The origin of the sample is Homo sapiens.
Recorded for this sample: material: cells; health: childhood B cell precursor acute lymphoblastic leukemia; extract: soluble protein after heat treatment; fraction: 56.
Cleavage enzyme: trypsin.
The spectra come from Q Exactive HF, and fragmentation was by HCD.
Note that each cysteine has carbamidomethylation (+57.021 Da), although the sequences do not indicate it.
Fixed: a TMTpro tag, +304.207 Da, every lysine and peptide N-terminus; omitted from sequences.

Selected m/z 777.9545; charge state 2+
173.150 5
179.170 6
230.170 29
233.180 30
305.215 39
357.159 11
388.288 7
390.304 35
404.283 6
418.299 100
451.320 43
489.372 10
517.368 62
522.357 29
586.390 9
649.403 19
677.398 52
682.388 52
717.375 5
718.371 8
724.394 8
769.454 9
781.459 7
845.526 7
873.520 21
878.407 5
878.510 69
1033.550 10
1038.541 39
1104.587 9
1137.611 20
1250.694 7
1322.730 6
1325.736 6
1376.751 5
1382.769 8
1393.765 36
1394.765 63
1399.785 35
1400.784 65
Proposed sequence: LVCPVCAK
Posterior probability: 99%
Mods: only the fixed ones | Molecular formula: C56[13C]14H121N13[15N]4O17S2 | Monoisotopic mass: 1553.8919 Da | Protein match: Ubiquitin carboxyl-terminal hydrolase 19 (USP19, O94966) | Residues: 654-661 | Taxon: Homo sapiens
What each peak is:
305.215	cleaved tag
357.159	int VCP
390.304	a1+
418.299	b1+
451.320	y1+
489.372	a2+
517.368	b2+
522.357	y2+
649.403	a3+
677.398	b3+
682.388	y3+
781.459	y4+
845.526	a5+
873.520	b5+
878.510	y5+
1033.550	b6+
1038.541	y6+
1104.587	b7+
1137.611	y7+